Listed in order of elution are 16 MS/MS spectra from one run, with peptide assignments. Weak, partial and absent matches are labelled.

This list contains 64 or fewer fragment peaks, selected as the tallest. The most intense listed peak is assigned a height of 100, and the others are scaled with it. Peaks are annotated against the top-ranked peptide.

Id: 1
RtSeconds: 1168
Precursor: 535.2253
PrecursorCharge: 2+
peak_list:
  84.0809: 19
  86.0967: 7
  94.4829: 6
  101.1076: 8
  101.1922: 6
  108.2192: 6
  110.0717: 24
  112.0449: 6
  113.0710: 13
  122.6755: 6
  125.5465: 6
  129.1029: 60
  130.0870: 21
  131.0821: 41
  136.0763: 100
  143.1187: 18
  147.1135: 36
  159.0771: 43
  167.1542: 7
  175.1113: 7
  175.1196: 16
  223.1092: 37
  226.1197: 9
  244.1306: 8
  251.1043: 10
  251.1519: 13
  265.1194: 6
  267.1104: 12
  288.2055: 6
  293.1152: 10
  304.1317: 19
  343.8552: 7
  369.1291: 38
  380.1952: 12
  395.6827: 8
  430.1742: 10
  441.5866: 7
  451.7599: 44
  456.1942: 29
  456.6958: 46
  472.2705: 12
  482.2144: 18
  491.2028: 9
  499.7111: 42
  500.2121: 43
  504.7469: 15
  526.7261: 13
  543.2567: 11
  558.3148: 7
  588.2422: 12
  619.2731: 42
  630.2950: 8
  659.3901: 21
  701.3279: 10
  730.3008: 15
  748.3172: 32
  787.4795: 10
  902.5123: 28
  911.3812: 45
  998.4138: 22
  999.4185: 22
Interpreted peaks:
147.1135 y1 +K
369.1291 y2 +C[+119.0041]
482.2144 y3 +L
619.2731 y4 +H
748.3172 y5 +E
911.3812 y6 +Y
456.1942 y6++
998.4138 y7 +S
499.7111 y7++
159.0771 b2 +AS
588.2422 b5 +YEH
701.3279 b6 +L
129.1029 y1-H2O
130.0870 y1-NH3
730.3008 y5-H2O
304.1317 b3-H2O
131.0821 a2
223.1092 internal-SY-CO
251.1043 internal-SY
251.1519 internal-HL
265.1194 internal-YE-CO
267.1104 internal-EH
293.1152 internal-YE
380.1952 internal-EHL
430.1742 internal-YEH
543.2567 internal-YEHL
84.0809 K-NH3 immonium
86.0967 L/I immonium
101.1076 K immonium
110.0717 H immonium
136.0763 Y immonium
500.2121 y7++ iso1
999.4185 y7 iso1
Matches:
- ASYEHLC[+119.0041]K [90%]

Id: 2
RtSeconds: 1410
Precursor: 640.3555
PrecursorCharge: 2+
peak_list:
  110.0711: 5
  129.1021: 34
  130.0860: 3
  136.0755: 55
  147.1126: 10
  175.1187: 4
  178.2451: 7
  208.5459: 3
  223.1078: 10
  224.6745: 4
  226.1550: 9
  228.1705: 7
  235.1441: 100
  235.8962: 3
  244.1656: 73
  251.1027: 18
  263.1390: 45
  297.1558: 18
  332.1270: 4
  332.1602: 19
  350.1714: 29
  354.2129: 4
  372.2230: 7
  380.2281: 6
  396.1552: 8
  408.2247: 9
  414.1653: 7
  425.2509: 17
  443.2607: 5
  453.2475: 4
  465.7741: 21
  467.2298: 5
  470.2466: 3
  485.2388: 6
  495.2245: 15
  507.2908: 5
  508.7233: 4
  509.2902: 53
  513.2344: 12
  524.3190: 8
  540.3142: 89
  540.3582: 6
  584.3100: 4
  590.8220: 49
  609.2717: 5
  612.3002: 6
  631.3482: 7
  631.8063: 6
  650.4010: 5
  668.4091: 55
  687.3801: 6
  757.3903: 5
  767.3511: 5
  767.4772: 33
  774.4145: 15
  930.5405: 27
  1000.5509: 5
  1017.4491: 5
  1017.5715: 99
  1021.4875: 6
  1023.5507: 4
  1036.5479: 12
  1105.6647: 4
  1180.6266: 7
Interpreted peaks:
147.1126 y1 +K
244.1656 y2 +P
372.2230 y3 +Q
443.2607 y4 +A
540.3142 y5 +P
668.4091 y6 +K
767.4772 y7 +V
930.5405 y8 +Y
465.7741 y8++
1017.5715 y9 +S
509.2902 y9++
1180.6266 y10 +Y
590.8220 y10++
263.1390 b2 +VY
350.1714 b3 +S
513.2344 b4 +Y
612.3002 b5 +V
1036.5479 b9
129.1021 y1-H2O
130.0860 y1-NH3
226.1550 y2-H2O
354.2129 y3-H2O
425.2509 y4-H2O
1000.5509 y9-NH3
332.1602 b3-H2O
495.2245 b4-H2O
235.1441 a2
485.2388 a4
584.3100 a5
631.3482 precursor-H2O++
223.1078 internal-YS-CO
228.1705 internal-VK
251.1027 internal-YS
297.1558 internal-PAQ
396.1552 internal-YSY-H2O
414.1653 internal-YSY
136.0755 Y immonium
Matches:
- VYSYVKPAQPK [99%]

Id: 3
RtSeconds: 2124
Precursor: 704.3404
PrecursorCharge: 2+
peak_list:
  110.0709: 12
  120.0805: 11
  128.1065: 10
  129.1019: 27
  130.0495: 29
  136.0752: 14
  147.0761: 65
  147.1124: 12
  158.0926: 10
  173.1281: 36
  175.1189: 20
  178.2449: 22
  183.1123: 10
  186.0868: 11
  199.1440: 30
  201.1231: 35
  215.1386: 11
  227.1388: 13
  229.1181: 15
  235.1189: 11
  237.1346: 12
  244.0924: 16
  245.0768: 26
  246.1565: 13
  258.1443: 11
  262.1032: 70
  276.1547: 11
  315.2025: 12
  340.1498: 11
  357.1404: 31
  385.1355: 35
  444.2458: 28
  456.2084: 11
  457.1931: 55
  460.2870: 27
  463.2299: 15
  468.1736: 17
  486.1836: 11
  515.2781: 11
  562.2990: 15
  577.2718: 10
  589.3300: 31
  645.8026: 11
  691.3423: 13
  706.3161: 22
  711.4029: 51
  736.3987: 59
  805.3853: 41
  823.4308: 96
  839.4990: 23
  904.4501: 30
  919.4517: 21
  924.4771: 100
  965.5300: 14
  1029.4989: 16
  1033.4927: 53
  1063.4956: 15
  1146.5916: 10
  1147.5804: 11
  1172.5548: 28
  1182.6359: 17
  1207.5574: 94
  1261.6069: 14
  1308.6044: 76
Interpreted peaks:
175.1189 y1 +R
246.1565 y2 +A
460.2870 y4 +TL
589.3300 y5 +E
736.3987 y6 +F
823.4308 y7 +S
924.4771 y8 +T
1207.5574 y11 +N[-17.0265]GE
1308.6044 y12 +T
201.1231 b2 +VT
158.0926 y1-NH3
645.8026 y12-H2O++
183.1123 b2-H2O
173.1281 a2
385.1355 internal-TN[-17.0265]GE
120.0805 F immonium
Matches:
- VTN[-17.0265]GETSFETLAR [70%]
- something else [30%]

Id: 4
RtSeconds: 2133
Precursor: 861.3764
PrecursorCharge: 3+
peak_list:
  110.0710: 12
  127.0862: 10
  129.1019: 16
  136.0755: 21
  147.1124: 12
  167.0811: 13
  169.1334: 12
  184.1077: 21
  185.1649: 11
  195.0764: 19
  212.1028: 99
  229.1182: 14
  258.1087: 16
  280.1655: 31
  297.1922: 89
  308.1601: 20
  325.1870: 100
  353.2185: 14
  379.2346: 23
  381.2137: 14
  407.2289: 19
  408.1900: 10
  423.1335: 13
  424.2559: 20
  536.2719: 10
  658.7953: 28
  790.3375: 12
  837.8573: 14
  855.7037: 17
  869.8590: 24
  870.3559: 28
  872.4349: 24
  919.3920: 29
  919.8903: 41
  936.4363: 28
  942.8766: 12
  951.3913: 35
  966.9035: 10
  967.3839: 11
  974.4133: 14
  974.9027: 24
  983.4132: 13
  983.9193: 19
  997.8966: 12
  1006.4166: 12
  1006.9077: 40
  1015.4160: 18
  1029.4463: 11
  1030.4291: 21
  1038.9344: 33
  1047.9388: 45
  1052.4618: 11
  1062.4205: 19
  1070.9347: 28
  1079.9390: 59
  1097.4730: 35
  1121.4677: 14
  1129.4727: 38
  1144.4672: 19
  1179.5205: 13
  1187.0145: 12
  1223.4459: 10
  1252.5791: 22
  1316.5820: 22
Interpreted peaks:
147.1124 y1 +K
408.1900 y3 +M[+15.9949]N
936.4363 y7
1179.5205 y9 +QD
1316.5820 y10 +H
658.7953 y10++
869.8590 y13++ +C[+57.0215]FD
951.3913 y14++ +Y
1015.4160 y15++ +Q
1079.9390 y16++ +E
1129.4727 y17++ +V
212.1028 b2 +[+26.0157]-QG
325.1870 b3 +L
424.2559 b4 +V
129.1019 y1-H2O
872.4349 y7-CH4SO
1252.5791 y10-CH4SO
837.8573 y13-CH4SO++
919.3920 y14-CH4SO++
942.8766 y14-NH3++
983.4132 y15-CH4SO++
1006.4166 y15-H2O++
1006.9077 y15-NH3++
1047.9388 y16-CH4SO++
1070.9347 y16-H2O++
1097.4730 y17-CH4SO++
195.0764 b2-NH3
308.1601 b3-NH3
407.2289 b4-NH3
536.2719 b5-NH3
127.0862 a1
184.1077 a2
297.1922 a3
855.7037 precursor-NH3+++
229.1182 internal-VE
258.1087 internal-EQ
423.1335 internal-C[+57.0215]FD
110.0710 H immonium
136.0755 Y immonium
870.3559 y13++ iso1
919.8903 y14-CH4SO++ iso1
983.9193 y15-CH4SO++ iso1
Matches:
- [+26.0157]-QGLVEQYC[+57.0215]FDHQDGRWEM[+15.9949]NK [70%]
- something else [30%]

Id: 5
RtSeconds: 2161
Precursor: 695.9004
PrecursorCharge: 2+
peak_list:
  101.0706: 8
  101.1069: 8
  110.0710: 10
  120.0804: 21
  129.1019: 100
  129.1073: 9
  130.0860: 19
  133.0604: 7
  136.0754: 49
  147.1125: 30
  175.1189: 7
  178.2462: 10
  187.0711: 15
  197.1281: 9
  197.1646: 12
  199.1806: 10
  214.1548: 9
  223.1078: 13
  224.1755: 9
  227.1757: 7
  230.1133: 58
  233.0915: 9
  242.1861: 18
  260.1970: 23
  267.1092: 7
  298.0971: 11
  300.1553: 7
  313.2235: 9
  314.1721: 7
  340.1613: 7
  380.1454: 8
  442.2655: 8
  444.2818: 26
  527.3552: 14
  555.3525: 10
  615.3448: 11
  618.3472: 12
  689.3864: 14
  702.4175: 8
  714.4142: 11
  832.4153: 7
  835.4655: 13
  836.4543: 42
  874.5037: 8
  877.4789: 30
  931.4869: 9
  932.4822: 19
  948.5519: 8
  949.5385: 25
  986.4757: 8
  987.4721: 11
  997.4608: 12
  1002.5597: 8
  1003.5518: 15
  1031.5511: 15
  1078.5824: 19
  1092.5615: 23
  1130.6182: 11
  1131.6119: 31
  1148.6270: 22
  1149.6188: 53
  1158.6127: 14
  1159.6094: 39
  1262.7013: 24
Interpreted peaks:
147.1125 y1 +K
260.1970 y2 +L
618.3472 y5 +TQQ[+0.9840]
689.3864 y6 +A
836.4543 y7 +F
949.5385 y8 +I
1078.5824 y9 +E
1149.6188 y10 +A
1262.7013 y11 +L
242.1861 b2 +KL
313.2235 b3 +A
442.2655 b4 +E
555.3525 b5 +I
702.4175 b6 +F
874.5037 b8 +AT
1002.5597 b9 +Q
1131.6119 b10 +Q[+0.9840]
129.1019 y1-H2O
130.0860 y1-NH3
224.1755 b2-H2O
101.1069 a1
527.3552 a5
314.1721 internal-LAE
101.0706 Q immonium
120.0804 F immonium
Matches:
- KLAEIFATQQ[+0.9840]LK [50%]
- KLAEIFATQ[+0.9840]QLK [45%]
The site of the modification is ambiguous.

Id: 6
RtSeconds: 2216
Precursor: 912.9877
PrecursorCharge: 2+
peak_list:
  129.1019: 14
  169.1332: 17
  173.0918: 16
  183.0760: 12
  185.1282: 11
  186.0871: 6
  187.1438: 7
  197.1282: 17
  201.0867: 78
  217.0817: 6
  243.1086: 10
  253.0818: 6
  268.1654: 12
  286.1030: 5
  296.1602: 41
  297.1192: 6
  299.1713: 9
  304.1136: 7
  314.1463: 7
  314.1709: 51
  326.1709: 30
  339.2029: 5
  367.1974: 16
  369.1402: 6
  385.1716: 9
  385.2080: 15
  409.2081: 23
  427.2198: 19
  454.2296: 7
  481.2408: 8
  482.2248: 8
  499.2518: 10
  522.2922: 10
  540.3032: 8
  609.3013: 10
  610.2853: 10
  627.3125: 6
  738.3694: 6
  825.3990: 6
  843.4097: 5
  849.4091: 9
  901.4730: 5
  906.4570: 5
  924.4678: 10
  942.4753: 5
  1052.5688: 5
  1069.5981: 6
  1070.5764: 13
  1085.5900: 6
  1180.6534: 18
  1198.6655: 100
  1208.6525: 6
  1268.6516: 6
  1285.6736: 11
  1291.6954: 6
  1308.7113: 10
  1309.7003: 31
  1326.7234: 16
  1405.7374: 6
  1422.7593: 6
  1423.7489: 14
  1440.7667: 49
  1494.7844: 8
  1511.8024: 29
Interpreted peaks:
1070.5764 y10
1198.6655 y11 +K
1326.7234 y12 +Q
1440.7667 y13 +N
1511.8024 y14 +A
201.0867 b2 +EA
314.1709 b3 +L
385.2080 b4 +A
499.2518 b5 +N
627.3125 b6 +Q
129.1019 y1-H2O
427.2198 y4-NH3
1052.5688 y10-H2O
1180.6534 y11-H2O
1308.7113 y12-H2O
1309.7003 y12-NH3
1422.7593 y13-H2O
1423.7489 y13-NH3
1494.7844 y14-NH3
183.0760 b2-H2O
296.1602 b3-H2O
367.1974 b4-H2O
481.2408 b5-H2O
482.2248 b5-NH3
609.3013 b6-H2O
610.2853 b6-NH3
173.0918 a2
169.1332 internal-PV-CO
185.1282 internal-AL
186.0871 internal-AN
197.1282 internal-PV
217.0817 internal-SE
243.1086 internal-NQ
286.1030 internal-SES[-18.0106]
299.1713 internal-LAN
314.1463 internal-ANQ
326.1709 internal-PVE
385.1716 internal-SES[-18.0106]V
540.3032 internal-PVETI
Matches:
- EALANQKPVETISES[-18.0106]VK [10%]
- EALANQKPVETISE[-18.0106]SVK [10%]
- EALANQKPVET[-18.0106]ISESVK [5%]
- EALANQKPVETIS[-18.0106]ESVK [5%]
- something else [70%]
The site of the modification is ambiguous.

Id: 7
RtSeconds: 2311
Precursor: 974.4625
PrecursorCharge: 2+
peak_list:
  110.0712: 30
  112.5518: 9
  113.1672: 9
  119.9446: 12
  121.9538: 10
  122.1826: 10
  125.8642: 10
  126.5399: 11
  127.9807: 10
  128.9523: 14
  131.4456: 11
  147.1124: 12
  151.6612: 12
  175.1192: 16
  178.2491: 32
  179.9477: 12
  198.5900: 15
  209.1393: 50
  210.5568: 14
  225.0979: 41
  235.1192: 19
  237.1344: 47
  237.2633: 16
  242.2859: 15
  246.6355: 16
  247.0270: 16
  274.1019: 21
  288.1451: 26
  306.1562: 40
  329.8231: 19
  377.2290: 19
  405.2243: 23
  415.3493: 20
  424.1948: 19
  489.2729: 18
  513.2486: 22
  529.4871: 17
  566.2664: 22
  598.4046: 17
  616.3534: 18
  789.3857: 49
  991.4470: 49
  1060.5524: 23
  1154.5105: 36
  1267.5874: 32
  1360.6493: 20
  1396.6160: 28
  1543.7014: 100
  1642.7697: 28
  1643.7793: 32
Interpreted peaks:
175.1192 y1 +R
489.2729 y5
789.3857 y8 +GNE
991.4470 y10 +SN[+0.9840]
1154.5105 y11 +Y
1267.5874 y12 +L
1543.7014 y14 +FE
1642.7697 y15 +V
306.1562 b3 +APH
405.2243 b4 +V
288.1451 b3-H2O
377.2290 a4
209.1393 internal-HV-CO
235.1192 internal-PH
237.1344 internal-HV
513.2486 internal-HVFE
110.0712 H immonium
1643.7793 y15 iso1
Matches:
- APHVFELYSN[+0.9840]GNELGSGR [98%]

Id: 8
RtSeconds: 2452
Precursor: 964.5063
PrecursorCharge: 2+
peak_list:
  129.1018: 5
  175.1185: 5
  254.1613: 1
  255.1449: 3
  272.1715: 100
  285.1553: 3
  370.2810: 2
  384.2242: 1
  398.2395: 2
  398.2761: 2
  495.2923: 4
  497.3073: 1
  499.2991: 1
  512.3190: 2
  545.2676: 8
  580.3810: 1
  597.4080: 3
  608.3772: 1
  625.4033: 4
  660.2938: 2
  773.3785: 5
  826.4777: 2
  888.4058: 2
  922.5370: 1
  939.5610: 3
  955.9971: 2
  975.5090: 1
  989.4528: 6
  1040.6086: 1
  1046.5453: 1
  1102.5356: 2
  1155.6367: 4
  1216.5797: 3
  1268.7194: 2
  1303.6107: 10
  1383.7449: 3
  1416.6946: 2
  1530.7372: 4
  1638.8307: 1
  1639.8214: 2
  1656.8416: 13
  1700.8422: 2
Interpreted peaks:
175.1185 y1 +R
272.1715 y2 +P
1656.8416 y15
398.2395 b5
254.1613 y2-H2O
255.1449 y2-NH3
1638.8307 y15-H2O
1639.8214 y15-NH3
Matches:
- AVVGATN[+0.9840]SLTWVIPDEPR picked at isotope +2 [30%]
- RQRIAEGSGTNIQEVNR [20%]
- something else [50%]

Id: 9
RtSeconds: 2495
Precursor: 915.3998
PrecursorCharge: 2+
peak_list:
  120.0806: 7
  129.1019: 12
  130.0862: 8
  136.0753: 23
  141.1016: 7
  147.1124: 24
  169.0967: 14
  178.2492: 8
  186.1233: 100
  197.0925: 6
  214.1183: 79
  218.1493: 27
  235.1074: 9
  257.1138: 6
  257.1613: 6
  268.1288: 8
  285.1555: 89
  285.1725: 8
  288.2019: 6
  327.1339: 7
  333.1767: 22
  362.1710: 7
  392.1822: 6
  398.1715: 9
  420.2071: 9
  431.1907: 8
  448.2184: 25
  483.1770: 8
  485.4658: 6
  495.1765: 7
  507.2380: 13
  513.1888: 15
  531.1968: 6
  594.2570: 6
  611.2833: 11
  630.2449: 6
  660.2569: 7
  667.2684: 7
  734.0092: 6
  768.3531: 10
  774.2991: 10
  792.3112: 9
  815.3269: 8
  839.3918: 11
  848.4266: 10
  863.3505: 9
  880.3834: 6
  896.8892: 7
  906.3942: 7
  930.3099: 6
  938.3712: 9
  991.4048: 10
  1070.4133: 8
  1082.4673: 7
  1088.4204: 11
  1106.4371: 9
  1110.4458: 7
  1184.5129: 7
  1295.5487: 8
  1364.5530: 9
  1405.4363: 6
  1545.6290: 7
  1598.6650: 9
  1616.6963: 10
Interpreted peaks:
147.1124 y1 +K
218.1493 y2 +A
333.1767 y3 +D
420.2071 y4 +S
507.2380 y5 +S
768.3531 y8 +GGF
839.3918 y9 +A
1106.4371 y11 +D[+23.9581]Q
1545.6290 y14 +YYI
1616.6963 y15 +A
214.1183 b2 +NV
285.1555 b3 +A
448.2184 b4 +Y
611.2833 b5 +Y
863.3505 b7 +ID[+23.9581]
991.4048 b8 +Q
129.1019 y1-H2O
130.0862 y1-NH3
1088.4204 y11-H2O
1364.5530 y13-H2O
1598.6650 y15-H2O
197.0925 b2-NH3
268.1288 b3-NH3
431.1907 b4-NH3
594.2570 b5-NH3
186.1233 a2
257.1613 a3
906.3942 precursor-H2O++
235.1074 internal-AY
327.1339 internal-YY
398.1715 internal-AYY
120.0806 F immonium
136.0753 Y immonium
Matches:
- NVAYYIDQAGGFSSDAK and an aluminium ion in place of three protons (+23.958 Da), position not fixed by the fragments [90%]

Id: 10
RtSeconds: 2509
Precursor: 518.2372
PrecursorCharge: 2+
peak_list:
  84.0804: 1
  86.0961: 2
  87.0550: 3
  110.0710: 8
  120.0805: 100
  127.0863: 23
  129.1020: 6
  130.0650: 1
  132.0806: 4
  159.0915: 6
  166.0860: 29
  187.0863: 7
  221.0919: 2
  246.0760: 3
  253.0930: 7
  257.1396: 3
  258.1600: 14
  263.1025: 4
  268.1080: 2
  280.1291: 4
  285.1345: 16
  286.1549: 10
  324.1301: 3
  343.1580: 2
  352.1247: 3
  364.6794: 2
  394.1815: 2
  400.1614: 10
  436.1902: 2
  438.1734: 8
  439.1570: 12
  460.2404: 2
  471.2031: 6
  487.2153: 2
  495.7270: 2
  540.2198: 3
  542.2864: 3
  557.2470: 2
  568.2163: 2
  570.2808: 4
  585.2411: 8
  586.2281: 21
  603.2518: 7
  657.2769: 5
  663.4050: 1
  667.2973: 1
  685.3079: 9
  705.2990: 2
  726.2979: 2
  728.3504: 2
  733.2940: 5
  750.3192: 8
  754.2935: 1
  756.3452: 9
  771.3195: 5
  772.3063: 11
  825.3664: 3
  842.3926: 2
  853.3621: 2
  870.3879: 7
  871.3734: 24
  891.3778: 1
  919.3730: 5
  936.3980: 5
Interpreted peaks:
166.0860 y1 +F
280.1291 y2 +N
603.2518 y5 +HDA
750.3192 y6 +F
936.3980 y7 +W
286.1549 b2 +VW
570.2808 b4 +FH
685.3079 b5 +D
343.1580 b5++
756.3452 b6 +A
870.3879 b7 +N
263.1025 y2-NH3
585.2411 y5-H2O
586.2281 y5-NH3
733.2940 y6-NH3
919.3730 y7-NH3
667.2973 b5-H2O
853.3621 b7-NH3
258.1600 a2
542.2864 a4
728.3504 a6
842.3926 a7
253.0930 internal-HD
257.1396 internal-FH-CO
285.1345 internal-FH
324.1301 internal-HDA
400.1614 internal-FHD
438.1734 internal-HDAN
87.0550 N immonium
110.0710 H immonium
120.0805 F immonium
159.0915 W immonium
Matches:
- VWFHDANF [99%]

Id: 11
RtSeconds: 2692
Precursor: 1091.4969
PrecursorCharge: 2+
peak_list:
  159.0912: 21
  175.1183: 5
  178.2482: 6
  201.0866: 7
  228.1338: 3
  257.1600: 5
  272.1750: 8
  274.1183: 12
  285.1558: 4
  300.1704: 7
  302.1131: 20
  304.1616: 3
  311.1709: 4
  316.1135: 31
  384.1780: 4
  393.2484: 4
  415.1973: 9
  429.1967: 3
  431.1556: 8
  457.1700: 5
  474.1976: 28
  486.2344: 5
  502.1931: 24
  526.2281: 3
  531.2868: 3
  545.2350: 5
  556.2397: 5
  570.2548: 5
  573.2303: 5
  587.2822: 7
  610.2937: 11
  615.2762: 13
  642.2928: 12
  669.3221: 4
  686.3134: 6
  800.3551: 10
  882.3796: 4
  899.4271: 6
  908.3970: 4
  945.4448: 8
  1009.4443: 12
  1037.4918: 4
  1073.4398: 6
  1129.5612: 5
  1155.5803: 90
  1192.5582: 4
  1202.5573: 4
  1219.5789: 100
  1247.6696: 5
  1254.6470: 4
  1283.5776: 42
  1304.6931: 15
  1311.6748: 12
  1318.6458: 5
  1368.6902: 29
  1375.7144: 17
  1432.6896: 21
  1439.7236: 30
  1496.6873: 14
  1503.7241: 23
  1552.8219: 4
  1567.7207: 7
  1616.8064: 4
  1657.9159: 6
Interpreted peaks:
175.1183 y1 +R
304.1616 y2 +E
531.2868 y4 +NI
1073.4398 y8
1283.5776 y10 +PI
642.2928 y10++
1496.6873 y13 +GGV
1567.7207 y14 +A
201.0866 b2 +AE
316.1135 b3 +D
502.1931 b4 +W
615.2762 b5 +I
686.3134 b6 +A
800.3551 b8 +GG
899.4271 b9 +V
908.3970 y7-CH4SO
1009.4443 y8-CH4SO
1219.5789 y10-CH4SO
610.2937 y10-CH4SO++
1318.6458 y11-CH4SO
1432.6896 y13-CH4SO
1503.7241 y14-CH4SO
1616.8064 y15-CH4SO
474.1976 a4
587.2822 a5
285.1558 internal-AGGV
311.1709 internal-GGVP
415.1973 internal-DWI
431.1556 internal-EDW
486.2344 internal-DWIA
159.0912 W immonium
Matches:
- AEDWIAGGVPITM[+15.9949]MM[+31.9898]NIER [30%]
- AEDWIAGGVPITM[+15.9949]M[+31.9898]MNIER [30%]
- AEDWIAGGVPITMM[+31.9898]M[+15.9949]NIER [30%]
The site of the modification is ambiguous.

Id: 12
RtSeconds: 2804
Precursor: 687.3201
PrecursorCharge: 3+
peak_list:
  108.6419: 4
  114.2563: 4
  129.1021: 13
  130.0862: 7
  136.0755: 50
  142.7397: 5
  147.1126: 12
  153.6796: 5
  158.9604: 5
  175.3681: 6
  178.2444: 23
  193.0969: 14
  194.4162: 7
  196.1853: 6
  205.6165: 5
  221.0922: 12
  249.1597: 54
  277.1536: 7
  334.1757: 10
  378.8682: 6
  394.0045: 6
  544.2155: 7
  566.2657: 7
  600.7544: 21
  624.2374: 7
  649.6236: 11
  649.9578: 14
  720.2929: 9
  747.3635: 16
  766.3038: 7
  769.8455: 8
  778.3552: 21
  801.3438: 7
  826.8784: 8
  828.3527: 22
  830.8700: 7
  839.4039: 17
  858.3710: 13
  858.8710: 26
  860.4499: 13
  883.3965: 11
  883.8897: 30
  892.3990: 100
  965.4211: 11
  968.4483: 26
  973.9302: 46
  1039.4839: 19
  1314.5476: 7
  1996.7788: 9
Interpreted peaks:
147.1126 y1 +K
747.3635 y8
860.4499 y9 +I
778.3552 y15++
892.3990 y18++ +GGN
973.9302 y19++ +Y
649.6236 y19+++
277.1536 b2 +LY
334.1757 b3 +G
129.1021 y1-H2O
130.0862 y1-NH3
769.8455 y15-NH3++
826.8784 y16-NH3++
883.3965 y18-H2O++
883.8897 y18-NH3++
965.4211 y19-NH3++
249.1597 a2
193.0969 internal-YG-CO
221.0922 internal-YG
136.0755 Y immonium
649.9578 y19+++ iso1
Matches:
- LYGGNPANFLDIGGSSNPTK with a potassium ion in place of a proton (+37.956 Da); the site is not settled [40%]
- something else [60%]

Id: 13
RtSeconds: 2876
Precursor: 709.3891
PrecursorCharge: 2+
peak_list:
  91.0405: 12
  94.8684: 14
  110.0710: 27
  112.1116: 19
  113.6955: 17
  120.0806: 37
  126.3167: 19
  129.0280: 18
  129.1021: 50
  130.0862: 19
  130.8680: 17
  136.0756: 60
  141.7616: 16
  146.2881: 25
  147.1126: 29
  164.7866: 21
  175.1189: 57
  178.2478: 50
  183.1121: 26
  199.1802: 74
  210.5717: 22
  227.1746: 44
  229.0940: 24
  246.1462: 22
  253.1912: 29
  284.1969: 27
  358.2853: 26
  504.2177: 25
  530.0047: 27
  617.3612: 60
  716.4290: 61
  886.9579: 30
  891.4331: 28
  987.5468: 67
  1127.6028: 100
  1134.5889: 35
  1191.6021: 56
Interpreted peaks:
175.1189 y1 +R
617.3612 y5
716.4290 y6 +V
987.5468 y9 +GDV
1134.5889 y10 +M[+15.9949]
1191.6021 y11 +G
227.1746 b2 +IL
284.1969 b3 +G
1127.6028 y11-CH4SO
199.1802 a2
Matches:
- ILGM[+15.9949]GDVVSLVE[+14.0157]R [85%]
- something else [15%]

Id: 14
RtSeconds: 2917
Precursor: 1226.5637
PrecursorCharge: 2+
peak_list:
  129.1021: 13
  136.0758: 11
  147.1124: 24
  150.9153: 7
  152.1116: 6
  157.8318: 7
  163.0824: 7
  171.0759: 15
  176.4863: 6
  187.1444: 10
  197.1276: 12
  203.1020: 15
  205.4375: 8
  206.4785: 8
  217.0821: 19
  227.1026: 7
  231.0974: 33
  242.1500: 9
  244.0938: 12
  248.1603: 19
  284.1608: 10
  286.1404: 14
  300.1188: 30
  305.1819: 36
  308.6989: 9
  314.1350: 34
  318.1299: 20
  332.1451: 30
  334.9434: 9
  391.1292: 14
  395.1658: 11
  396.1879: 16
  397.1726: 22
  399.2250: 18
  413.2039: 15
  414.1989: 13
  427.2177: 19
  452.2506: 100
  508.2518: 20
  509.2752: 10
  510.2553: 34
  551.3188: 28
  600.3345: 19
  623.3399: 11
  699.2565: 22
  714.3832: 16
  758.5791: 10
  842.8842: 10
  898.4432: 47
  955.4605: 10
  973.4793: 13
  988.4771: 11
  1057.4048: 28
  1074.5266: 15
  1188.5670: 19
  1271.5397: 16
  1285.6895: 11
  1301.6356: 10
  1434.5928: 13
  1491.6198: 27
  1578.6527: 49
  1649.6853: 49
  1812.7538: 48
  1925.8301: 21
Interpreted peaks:
699.2565 y6
1057.4048 y10
1271.5397 y12 +TL
1434.5928 y13 +Y
1491.6198 y14 +G
1578.6527 y15 +S
1649.6853 y16 +A
1812.7538 y17 +Y
1925.8301 y18 +L
242.1500 b2 +QI
414.1989 b4 +GD
396.1879 b4-H2O
397.1726 b4-NH3
509.2752 b5-H2O
510.2553 b5-NH3
623.3399 b6-NH3
286.1404 internal-IGD
399.2250 internal-IGDL
136.0758 Y immonium
Matches:
- QIGDLLYASGYTLGTAESC[+119.0041]TGGR [80%]
- something else [20%]

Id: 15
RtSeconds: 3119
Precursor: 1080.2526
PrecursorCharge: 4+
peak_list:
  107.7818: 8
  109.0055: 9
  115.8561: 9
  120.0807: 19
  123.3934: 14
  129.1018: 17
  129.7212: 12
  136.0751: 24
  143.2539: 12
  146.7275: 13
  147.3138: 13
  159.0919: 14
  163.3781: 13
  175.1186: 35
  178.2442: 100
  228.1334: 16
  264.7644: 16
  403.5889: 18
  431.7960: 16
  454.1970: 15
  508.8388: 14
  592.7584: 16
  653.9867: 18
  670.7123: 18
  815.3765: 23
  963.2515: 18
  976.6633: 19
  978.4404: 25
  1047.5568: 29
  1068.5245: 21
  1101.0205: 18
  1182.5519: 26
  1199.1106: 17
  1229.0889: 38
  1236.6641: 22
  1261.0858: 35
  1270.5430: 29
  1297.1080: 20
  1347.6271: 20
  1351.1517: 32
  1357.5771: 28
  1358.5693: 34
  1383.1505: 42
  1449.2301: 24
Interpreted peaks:
175.1186 y1 +R
1261.0858 y21++
815.3765 b7
978.4404 b8 +Y
1270.5430 b10 +YE
1357.5771 b11 +S
1229.0889 y21-CH4SO++
120.0807 F immonium
136.0751 Y immonium
1358.5693 b11 iso1
Matches:
- FRPNEGNYYESPVATASAYPLM[+15.9949]RVEEMYFIEAEAAER picked at isotope +1 [25%]
- something else [75%]

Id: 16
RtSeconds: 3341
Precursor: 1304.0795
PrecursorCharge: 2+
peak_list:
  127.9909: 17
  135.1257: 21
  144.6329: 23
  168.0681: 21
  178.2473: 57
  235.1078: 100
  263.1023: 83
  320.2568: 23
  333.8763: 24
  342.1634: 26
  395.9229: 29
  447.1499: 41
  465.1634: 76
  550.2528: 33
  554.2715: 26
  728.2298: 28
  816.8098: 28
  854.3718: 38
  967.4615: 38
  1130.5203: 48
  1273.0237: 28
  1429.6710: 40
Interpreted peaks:
854.3718 y7
967.4615 y8 +I
1130.5203 y9 +Y
1429.6710 y12 +GEL
263.1023 b2 +DF
465.1634 b4 +SD
447.1499 b4-H2O
235.1078 a2
Matches:
- DFSDIPDETSAGELYIDSLC[+119.0041]VAK [20%]
- DFSDIPDETSAGELYIDSIC[+119.0041]VAK [20%]
- something else [60%]
Leucine and isoleucine cannot be told apart here.

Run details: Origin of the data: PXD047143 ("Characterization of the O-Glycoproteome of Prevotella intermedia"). The analysed material came from Prevotella intermedia ATCC 25611 = DSM 20706. Sample conditions: strain: ATCC 25611. The protease here was trypsin. Spectra from Orbitrap Fusion Lumos.